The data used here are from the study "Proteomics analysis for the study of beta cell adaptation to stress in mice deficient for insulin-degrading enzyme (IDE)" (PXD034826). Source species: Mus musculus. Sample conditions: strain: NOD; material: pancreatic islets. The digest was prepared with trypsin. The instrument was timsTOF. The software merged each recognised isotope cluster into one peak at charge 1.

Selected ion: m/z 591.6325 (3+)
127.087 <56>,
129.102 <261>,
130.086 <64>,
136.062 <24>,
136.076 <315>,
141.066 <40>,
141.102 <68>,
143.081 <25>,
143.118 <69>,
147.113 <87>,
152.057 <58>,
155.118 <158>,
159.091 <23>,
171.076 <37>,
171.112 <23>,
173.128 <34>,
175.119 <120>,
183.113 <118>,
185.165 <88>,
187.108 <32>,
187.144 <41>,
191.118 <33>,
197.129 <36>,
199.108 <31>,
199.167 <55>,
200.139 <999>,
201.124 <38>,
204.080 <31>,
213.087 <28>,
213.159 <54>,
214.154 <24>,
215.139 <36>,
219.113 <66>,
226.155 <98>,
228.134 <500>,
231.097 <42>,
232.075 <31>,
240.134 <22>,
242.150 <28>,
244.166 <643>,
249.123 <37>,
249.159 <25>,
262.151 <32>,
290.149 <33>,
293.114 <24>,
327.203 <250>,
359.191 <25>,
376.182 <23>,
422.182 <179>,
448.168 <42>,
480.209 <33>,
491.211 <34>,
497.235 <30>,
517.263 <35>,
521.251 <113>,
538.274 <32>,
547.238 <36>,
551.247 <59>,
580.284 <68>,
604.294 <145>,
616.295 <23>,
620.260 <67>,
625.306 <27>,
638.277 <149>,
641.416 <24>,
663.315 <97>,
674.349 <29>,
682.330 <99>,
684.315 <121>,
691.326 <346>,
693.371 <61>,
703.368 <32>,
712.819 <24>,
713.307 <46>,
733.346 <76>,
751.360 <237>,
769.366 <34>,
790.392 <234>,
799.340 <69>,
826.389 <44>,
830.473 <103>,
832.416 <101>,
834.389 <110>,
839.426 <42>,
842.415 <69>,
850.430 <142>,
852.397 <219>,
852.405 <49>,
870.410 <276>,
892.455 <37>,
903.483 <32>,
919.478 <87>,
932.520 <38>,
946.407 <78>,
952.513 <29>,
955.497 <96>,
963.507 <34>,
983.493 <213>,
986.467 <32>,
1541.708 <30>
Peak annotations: y1 = 147.113, y2 = 244.166, y3 = 359.191, y5 = 517.263, y6 = 604.294, y7 = 691.326, y8 = 790.392, y9 = 903.483, b4 = 538.274, b5 = 625.306, b6 = 682.330, b7 = 769.366, b8 = 870.410, b9 = 983.493, y1-18 = 129.102, y1-17 = 130.086, y2-18 = 226.155, b4-17 = 521.251, b7-18 = 751.360, b7-18^2 = 376.182, b8-18 = 852.397, a8 = 842.415, a9 = 955.497
Likeliest peptide: RFSFSGSTLVSSSADPK (prob. 99%)
Calculated mass: 1771.8741 Da; Backbone bonds with an ion: 12 of 16; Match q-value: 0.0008; Protein match: Neutral alpha-glucosidase AB (Ganab, Q8BHN3); Location: 864-880; Protein's organism: Mus musculus; Stretches of unproven order: R1-F4, S13-A14